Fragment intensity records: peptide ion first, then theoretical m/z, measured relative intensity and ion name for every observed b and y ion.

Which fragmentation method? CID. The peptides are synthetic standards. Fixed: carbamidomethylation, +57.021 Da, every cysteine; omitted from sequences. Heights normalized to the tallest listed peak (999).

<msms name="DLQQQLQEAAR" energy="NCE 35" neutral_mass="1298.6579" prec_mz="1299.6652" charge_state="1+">
<ms2>
  <p x="613.29" abundance="20" ann="b5"/>
  <p x="687.38" abundance="20" ann="y6"/>
  <p x="726.38" abundance="30" ann="b6"/>
  <p x="815.44" abundance="20" ann="y7"/>
  <p x="943.50" abundance="20" ann="y8"/>
  <p x="983.48" abundance="20" ann="b8"/>
  <p x="1054.52" abundance="40" ann="b9"/>
  <p x="1071.55" abundance="30" ann="y9"/>
  <p x="1184.64" abundance="999" ann="y10"/>
</ms2>
</msms>

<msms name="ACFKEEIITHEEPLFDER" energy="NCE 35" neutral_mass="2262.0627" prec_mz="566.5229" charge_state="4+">
<ms2>
  <p x="175.12" abundance="60" ann="y1"/>
  <p x="232.08" abundance="50" ann="b2"/>
  <p x="283.63" abundance="250" ann="y4^2+"/>
  <p x="304.16" abundance="959" ann="y2"/>
  <p x="383.17" abundance="30" ann="b6^2+"/>
  <p x="388.70" abundance="200" ann="y6^2+"/>
  <p x="410.54" abundance="10" ann="b10^3+"/>
  <p x="419.19" abundance="350" ann="y3"/>
  <p x="439.71" abundance="50" ann="b7^2+"/>
  <p x="453.22" abundance="20" ann="y7^2+"/>
  <p x="462.56" abundance="20" ann="y11^3+"/>
  <p x="496.57" abundance="240" ann="b12^3+"/>
  <p x="500.26" abundance="40" ann="y12^3+"/>
  <p x="507.24" abundance="10" ann="b4"/>
  <p x="517.74" abundance="20" ann="y8^2+"/>
  <p x="528.92" abundance="569" ann="b13^3+"/>
  <p x="586.27" abundance="10" ann="y9^2+"/>
  <p x="615.30" abundance="60" ann="b10^2+"/>
  <p x="628.98" abundance="50" ann="y15^3+"/>
  <p x="636.80" abundance="120" ann="y10^2+"/>
  <p x="678.01" abundance="519" ann="y16^3+"/>
  <p x="679.34" abundance="370" ann="y5"/>
  <p x="693.34" abundance="230" ann="y11^2+"/>
  <p x="731.35" abundance="80" ann="y17^3+"/>
  <p x="744.35" abundance="909" ann="b12^2+"/>
  <p x="749.88" abundance="70" ann="y12^2+"/>
  <p x="765.32" abundance="60" ann="b6"/>
  <p x="776.39" abundance="70" ann="y6"/>
  <p x="792.87" abundance="919" ann="b13^2+"/>
  <p x="814.40" abundance="10" ann="y13^2+"/>
  <p x="849.41" abundance="999" ann="b14^2+"/>
  <p x="878.41" abundance="50" ann="b7"/>
  <p x="922.95" abundance="30" ann="b15^2+"/>
</ms2>
</msms>

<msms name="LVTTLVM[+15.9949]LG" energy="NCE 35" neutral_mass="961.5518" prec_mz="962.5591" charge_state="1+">
<ms2>
  <p x="435.23" abundance="40" ann="y4"/>
  <p x="528.34" abundance="50" ann="b5"/>
  <p x="627.41" abundance="120" ann="b6"/>
  <p x="649.36" abundance="40" ann="y6"/>
  <p x="750.41" abundance="70" ann="y7"/>
  <p x="774.44" abundance="260" ann="b7"/>
  <p x="887.53" abundance="999" ann="b8"/>
</ms2>
</msms>

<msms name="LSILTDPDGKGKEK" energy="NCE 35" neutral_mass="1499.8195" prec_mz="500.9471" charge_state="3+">
<ms2>
  <p x="201.12" abundance="143" ann="b2"/>
  <p x="202.63" abundance="20" ann="y3^2+"/>
  <p x="314.21" abundance="82" ann="b3"/>
  <p x="323.70" abundance="92" ann="y6^2+"/>
  <p x="381.21" abundance="10" ann="y7^2+"/>
  <p x="427.29" abundance="92" ann="b4"/>
  <p x="429.74" abundance="785" ann="y8^2+"/>
  <p x="461.27" abundance="20" ann="y4"/>
  <p x="487.25" abundance="41" ann="y9^2+"/>
  <p x="537.77" abundance="999" ann="y10^2+"/>
  <p x="594.32" abundance="887" ann="y11^2+"/>
  <p x="643.37" abundance="204" ann="b6"/>
  <p x="646.39" abundance="20" ann="y6"/>
  <p x="650.86" abundance="887" ann="y12^2+"/>
  <p x="677.86" abundance="20" ann="b13^2+"/>
  <p x="694.38" abundance="336" ann="y13^2+"/>
  <p x="855.45" abundance="20" ann="b8"/>
  <p x="858.47" abundance="31" ann="y8"/>
</ms2>
</msms>

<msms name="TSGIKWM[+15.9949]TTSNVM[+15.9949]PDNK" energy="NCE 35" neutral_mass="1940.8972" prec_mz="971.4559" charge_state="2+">
<ms2>
  <p x="359.19" abundance="263" ann="b4"/>
  <p x="460.71" abundance="158" ann="y8^2+"/>
  <p x="473.24" abundance="999" ann="y4"/>
  <p x="487.29" abundance="105" ann="b5"/>
  <p x="620.27" abundance="315" ann="y5"/>
  <p x="673.37" abundance="210" ann="b6"/>
  <p x="719.34" abundance="158" ann="y6"/>
  <p x="792.36" abundance="263" ann="y13^2+"/>
  <p x="820.40" abundance="263" ann="b7"/>
  <p x="833.38" abundance="158" ann="y7"/>
  <p x="848.91" abundance="105" ann="y14^2+"/>
  <p x="877.42" abundance="210" ann="y15^2+"/>
  <p x="898.40" abundance="158" ann="b16^2+"/>
  <p x="920.41" abundance="210" ann="y8"/>
  <p x="921.45" abundance="263" ann="b8"/>
  <p x="1021.46" abundance="158" ann="y9"/>
  <p x="1022.50" abundance="158" ann="b9"/>
  <p x="1109.53" abundance="158" ann="b10"/>
  <p x="1122.51" abundance="368" ann="y10"/>
  <p x="1223.57" abundance="53" ann="b11"/>
  <p x="1269.54" abundance="315" ann="y11"/>
  <p x="1322.64" abundance="368" ann="b12"/>
  <p x="1455.62" abundance="579" ann="y12"/>
  <p x="1469.68" abundance="946" ann="b13"/>
  <p x="1566.73" abundance="53" ann="b14"/>
  <p x="1583.72" abundance="158" ann="y13"/>
  <p x="1681.76" abundance="368" ann="b15"/>
</ms2>
</msms>

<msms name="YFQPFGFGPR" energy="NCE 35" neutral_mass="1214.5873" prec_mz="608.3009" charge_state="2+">
<ms2>
  <p x="311.14" abundance="130" ann="b2"/>
  <p x="329.19" abundance="110" ann="y3"/>
  <p x="439.20" abundance="250" ann="b3"/>
  <p x="453.24" abundance="170" ann="y8^2+"/>
  <p x="476.26" abundance="20" ann="y4"/>
  <p x="526.77" abundance="10" ann="y9^2+"/>
  <p x="533.28" abundance="50" ann="y5"/>
  <p x="680.35" abundance="20" ann="y6"/>
  <p x="683.32" abundance="20" ann="b5"/>
  <p x="777.40" abundance="999" ann="y7"/>
  <p x="887.41" abundance="40" ann="b7"/>
  <p x="905.46" abundance="170" ann="y8"/>
</ms2>
</msms>

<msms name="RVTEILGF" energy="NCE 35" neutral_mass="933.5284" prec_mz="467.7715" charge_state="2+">
<ms2>
  <p x="166.09" abundance="300" ann="y1"/>
  <p x="223.11" abundance="589" ann="y2"/>
  <p x="336.19" abundance="260" ann="y3"/>
  <p x="357.22" abundance="50" ann="b3"/>
  <p x="385.23" abundance="160" ann="b7^2+"/>
  <p x="449.28" abundance="110" ann="y4"/>
  <p x="486.27" abundance="40" ann="b4"/>
  <p x="599.35" abundance="340" ann="b5"/>
  <p x="712.44" abundance="999" ann="b6"/>
  <p x="769.46" abundance="519" ann="b7"/>
</ms2>
</msms>

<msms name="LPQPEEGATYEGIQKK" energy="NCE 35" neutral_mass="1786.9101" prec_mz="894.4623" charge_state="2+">
<ms2>
  <p x="275.21" abundance="20" ann="y2"/>
  <p x="339.20" abundance="50" ann="b3"/>
  <p x="403.27" abundance="40" ann="y3"/>
  <p x="516.35" abundance="20" ann="y4"/>
  <p x="547.80" abundance="20" ann="y10^2+"/>
  <p x="565.30" abundance="40" ann="b5"/>
  <p x="573.37" abundance="190" ann="y5"/>
  <p x="612.32" abundance="30" ann="y11^2+"/>
  <p x="676.84" abundance="30" ann="y12^2+"/>
  <p x="694.34" abundance="100" ann="b6"/>
  <p x="702.41" abundance="80" ann="y6"/>
  <p x="725.36" abundance="679" ann="y13^2+"/>
  <p x="751.36" abundance="20" ann="b7"/>
  <p x="789.39" abundance="110" ann="y14^2+"/>
  <p x="821.41" abundance="20" ann="b15^2+"/>
  <p x="822.40" abundance="70" ann="b8"/>
  <p x="837.92" abundance="470" ann="y15^2+"/>
  <p x="865.48" abundance="120" ann="y7"/>
  <p x="923.45" abundance="20" ann="b9"/>
  <p x="966.53" abundance="150" ann="y8"/>
  <p x="1037.56" abundance="70" ann="y9"/>
  <p x="1086.51" abundance="30" ann="b10"/>
  <p x="1094.58" abundance="320" ann="y10"/>
  <p x="1215.55" abundance="120" ann="b11"/>
  <p x="1223.63" abundance="140" ann="y11"/>
  <p x="1272.57" abundance="70" ann="b12"/>
  <p x="1352.67" abundance="50" ann="y12"/>
  <p x="1385.66" abundance="100" ann="b13"/>
  <p x="1449.72" abundance="999" ann="y13"/>
  <p x="1513.72" abundance="80" ann="b14"/>
  <p x="1577.78" abundance="40" ann="y14"/>
  <p x="1641.81" abundance="40" ann="b15"/>
</ms2>
</msms>

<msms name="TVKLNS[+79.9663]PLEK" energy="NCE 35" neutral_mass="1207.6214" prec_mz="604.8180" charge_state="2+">
<ms2>
  <p x="201.12" abundance="10" ann="b2"/>
  <p x="276.16" abundance="30" ann="y2"/>
  <p x="329.22" abundance="20" ann="b3"/>
  <p x="410.70" abundance="10" ann="b7^2+"/>
  <p x="442.30" abundance="60" ann="b4"/>
  <p x="486.29" abundance="120" ann="y4"/>
  <p x="504.76" abundance="180" ann="y8^2+"/>
  <p x="531.77" abundance="20" ann="b9^2+"/>
  <p x="554.29" abundance="20" ann="y9^2+"/>
  <p x="556.35" abundance="999" ann="b5"/>
  <p x="653.29" abundance="30" ann="y5"/>
  <p x="723.34" abundance="20" ann="b6"/>
  <p x="767.33" abundance="40" ann="y6"/>
  <p x="820.40" abundance="10" ann="b7"/>
  <p x="880.42" abundance="70" ann="y7"/>
  <p x="1008.51" abundance="30" ann="y8"/>
  <p x="1062.52" abundance="30" ann="b9"/>
</ms2>
</msms>

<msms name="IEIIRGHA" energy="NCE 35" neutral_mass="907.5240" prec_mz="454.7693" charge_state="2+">
<ms2>
  <p x="227.11" abundance="50" ann="y2"/>
  <p x="243.13" abundance="549" ann="b2"/>
  <p x="284.14" abundance="90" ann="y3"/>
  <p x="313.21" abundance="20" ann="b5^2+"/>
  <p x="333.71" abundance="410" ann="y6^2+"/>
  <p x="356.22" abundance="150" ann="b3"/>
  <p x="398.23" abundance="300" ann="y7^2+"/>
  <p x="410.25" abundance="929" ann="b7^2+"/>
  <p x="440.24" abundance="240" ann="y4"/>
  <p x="469.30" abundance="20" ann="b4"/>
  <p x="553.32" abundance="390" ann="y5"/>
  <p x="625.40" abundance="90" ann="b5"/>
  <p x="666.40" abundance="999" ann="y6"/>
  <p x="682.42" abundance="40" ann="b6"/>
  <p x="795.45" abundance="130" ann="y7"/>
  <p x="819.48" abundance="40" ann="b7"/>
</ms2>
</msms>

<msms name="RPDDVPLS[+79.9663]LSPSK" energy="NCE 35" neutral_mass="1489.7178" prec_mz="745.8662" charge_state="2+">
<ms2>
  <p x="234.14" abundance="30" ann="y2"/>
  <p x="254.16" abundance="569" ann="b2"/>
  <p x="331.20" abundance="539" ann="y3"/>
  <p x="340.67" abundance="120" ann="b6^2+"/>
  <p x="369.19" abundance="260" ann="b3"/>
  <p x="397.21" abundance="90" ann="b7^2+"/>
  <p x="406.20" abundance="70" ann="y7^2+"/>
  <p x="418.23" abundance="320" ann="y4"/>
  <p x="480.71" abundance="20" ann="b8^2+"/>
  <p x="484.22" abundance="999" ann="b4"/>
  <p x="504.26" abundance="170" ann="y9^2+"/>
  <p x="531.31" abundance="190" ann="y5"/>
  <p x="537.26" abundance="100" ann="b9^2+"/>
  <p x="561.78" abundance="80" ann="y10^2+"/>
  <p x="580.77" abundance="220" ann="b10^2+"/>
  <p x="583.28" abundance="709" ann="b5"/>
  <p x="619.29" abundance="100" ann="y11^2+"/>
  <p x="629.30" abundance="50" ann="b11^2+"/>
  <p x="667.82" abundance="160" ann="y12^2+"/>
  <p x="672.81" abundance="150" ann="b12^2+"/>
  <p x="680.34" abundance="80" ann="b6"/>
  <p x="698.31" abundance="579" ann="y6"/>
  <p x="793.42" abundance="120" ann="b7"/>
  <p x="811.40" abundance="70" ann="y7"/>
  <p x="908.45" abundance="460" ann="y8"/>
  <p x="960.42" abundance="20" ann="b8"/>
  <p x="1007.52" abundance="529" ann="y9"/>
  <p x="1073.50" abundance="30" ann="b9"/>
  <p x="1122.54" abundance="310" ann="y10"/>
  <p x="1160.53" abundance="120" ann="b10"/>
  <p x="1237.57" abundance="500" ann="y11"/>
  <p x="1334.62" abundance="10" ann="y12"/>
  <p x="1344.62" abundance="70" ann="b12"/>
</ms2>
</msms>